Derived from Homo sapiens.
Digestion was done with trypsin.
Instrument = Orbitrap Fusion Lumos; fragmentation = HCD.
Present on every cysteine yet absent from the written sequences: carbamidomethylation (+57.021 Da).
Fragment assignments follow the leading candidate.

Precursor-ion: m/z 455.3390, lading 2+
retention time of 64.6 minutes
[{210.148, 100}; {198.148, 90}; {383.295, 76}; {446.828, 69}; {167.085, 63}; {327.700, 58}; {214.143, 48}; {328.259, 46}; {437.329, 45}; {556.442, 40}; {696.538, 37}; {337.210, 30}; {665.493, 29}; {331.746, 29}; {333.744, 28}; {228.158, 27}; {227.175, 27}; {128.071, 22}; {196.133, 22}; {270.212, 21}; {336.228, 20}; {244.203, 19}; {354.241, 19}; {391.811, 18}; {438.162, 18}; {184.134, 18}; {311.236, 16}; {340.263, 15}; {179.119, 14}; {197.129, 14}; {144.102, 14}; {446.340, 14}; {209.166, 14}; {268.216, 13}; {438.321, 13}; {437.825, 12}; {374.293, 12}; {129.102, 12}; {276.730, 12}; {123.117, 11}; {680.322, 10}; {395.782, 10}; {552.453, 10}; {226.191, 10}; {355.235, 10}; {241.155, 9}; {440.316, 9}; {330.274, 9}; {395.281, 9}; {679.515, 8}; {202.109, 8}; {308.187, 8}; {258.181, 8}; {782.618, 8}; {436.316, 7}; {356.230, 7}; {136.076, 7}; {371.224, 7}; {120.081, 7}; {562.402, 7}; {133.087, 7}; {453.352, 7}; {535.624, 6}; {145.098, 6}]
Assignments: no ion series assigned
Likeliest peptide: unidentified